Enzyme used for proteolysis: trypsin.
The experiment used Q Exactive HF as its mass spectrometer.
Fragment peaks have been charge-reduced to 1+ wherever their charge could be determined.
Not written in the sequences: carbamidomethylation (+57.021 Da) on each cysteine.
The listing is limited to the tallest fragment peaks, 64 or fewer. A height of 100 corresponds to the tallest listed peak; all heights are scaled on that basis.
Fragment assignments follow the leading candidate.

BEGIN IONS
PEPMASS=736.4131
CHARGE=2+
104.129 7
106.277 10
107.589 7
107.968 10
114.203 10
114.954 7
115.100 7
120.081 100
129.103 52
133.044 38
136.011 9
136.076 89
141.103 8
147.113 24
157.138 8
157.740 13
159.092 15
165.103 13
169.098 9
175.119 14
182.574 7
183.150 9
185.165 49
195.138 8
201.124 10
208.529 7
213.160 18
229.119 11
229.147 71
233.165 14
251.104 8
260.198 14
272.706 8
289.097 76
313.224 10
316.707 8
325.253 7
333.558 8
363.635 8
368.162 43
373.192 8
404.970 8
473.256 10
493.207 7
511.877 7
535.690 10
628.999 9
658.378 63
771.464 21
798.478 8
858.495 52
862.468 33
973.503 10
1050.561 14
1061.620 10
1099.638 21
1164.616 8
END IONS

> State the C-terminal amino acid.
Lysine [K].

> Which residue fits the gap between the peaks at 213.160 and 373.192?
The separation is 160.032, consistent with cysteine (C) with carbamidomethylation at residue mass 160.031.

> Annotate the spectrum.
m/z 289.097: int(CGA)
m/z 658.378: y6+
m/z 858.495: y8+
m/z 129.103: y1-H2O+
m/z 185.165: a2+
m/z 133.044: C(cam) immonium
m/z 147.113: y1+
m/z 771.464: y7+
m/z 1099.638: y11+
m/z 213.160: b2+
m/z 260.198: y2+
m/z 373.192: b3+

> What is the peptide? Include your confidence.
VLCGALSLPDSVLK
ID confidence: almost certain